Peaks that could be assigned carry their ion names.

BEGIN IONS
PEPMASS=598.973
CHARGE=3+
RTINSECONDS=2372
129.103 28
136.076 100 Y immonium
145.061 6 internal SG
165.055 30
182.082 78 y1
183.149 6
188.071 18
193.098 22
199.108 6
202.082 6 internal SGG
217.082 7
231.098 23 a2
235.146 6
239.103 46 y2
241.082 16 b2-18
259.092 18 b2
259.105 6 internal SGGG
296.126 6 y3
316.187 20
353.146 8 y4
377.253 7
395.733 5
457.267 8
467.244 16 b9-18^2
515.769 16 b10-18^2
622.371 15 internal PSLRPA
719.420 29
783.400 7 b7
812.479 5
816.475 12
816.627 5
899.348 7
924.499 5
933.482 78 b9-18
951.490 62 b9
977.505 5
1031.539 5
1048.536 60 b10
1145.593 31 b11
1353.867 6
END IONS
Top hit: EEAPSLRPAPPPISGGGY
Reliability: 99%
PTMs: none
Calculated mass: 1793.8948 Da
Intensity explained: 71%
Bond coverage: 9 of 17
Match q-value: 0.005
Taxon: Homo sapiens
Residues the ladder does not order: A3-R7, P8-A9, P12-S14

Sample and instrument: The material is from Homo sapiens. Experimental condition: material: ovarian tumor tissue; clinical group: high-grade serous ovarian carcinoma; extract: MHC class I immunoprecipitated peptides (W6/32). The experiment did not involve protease digestion of the sample. Run on Q Exactive HF.